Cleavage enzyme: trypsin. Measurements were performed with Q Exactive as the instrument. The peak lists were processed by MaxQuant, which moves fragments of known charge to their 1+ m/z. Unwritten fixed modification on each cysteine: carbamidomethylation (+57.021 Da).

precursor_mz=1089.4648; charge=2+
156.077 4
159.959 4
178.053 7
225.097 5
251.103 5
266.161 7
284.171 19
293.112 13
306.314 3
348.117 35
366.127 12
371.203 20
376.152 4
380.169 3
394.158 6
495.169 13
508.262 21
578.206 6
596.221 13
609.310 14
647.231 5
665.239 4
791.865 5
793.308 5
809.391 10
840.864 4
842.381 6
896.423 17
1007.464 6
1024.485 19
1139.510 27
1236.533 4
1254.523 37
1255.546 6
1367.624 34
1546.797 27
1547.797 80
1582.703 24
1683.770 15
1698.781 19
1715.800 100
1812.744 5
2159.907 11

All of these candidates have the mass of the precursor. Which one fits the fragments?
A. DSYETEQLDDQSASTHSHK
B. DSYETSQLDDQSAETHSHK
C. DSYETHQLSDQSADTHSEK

B, DSYETSQLDDQSAETHSHK. Per candidate, the matched b and y ions number 11 for A, 17 for B and 7 for C.

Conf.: 99%
Peak annotations: y2 (284.171); y3 (371.203); y4 (508.262); y5 (609.310); y7 (809.391); y8 (896.423); y9 (1024.485); y10 (1139.510); y11 (1254.523); y12 (1367.624); y14 (1582.703); y14^2 (791.865); y15 (1683.770); y15^2 (842.381); b3 (366.127); b4 (495.169); b5 (596.221); y2-H2O (266.161); y9-NH3 (1007.464); y11-H2O (1236.533); b3-H2O (348.117); b5-H2O (578.206); b6-H2O (665.239); b7-H2O (793.308); internal HS (225.097); internal SY (251.103); internal YE (293.112); internal YET-H2O (376.152); internal YET (394.158)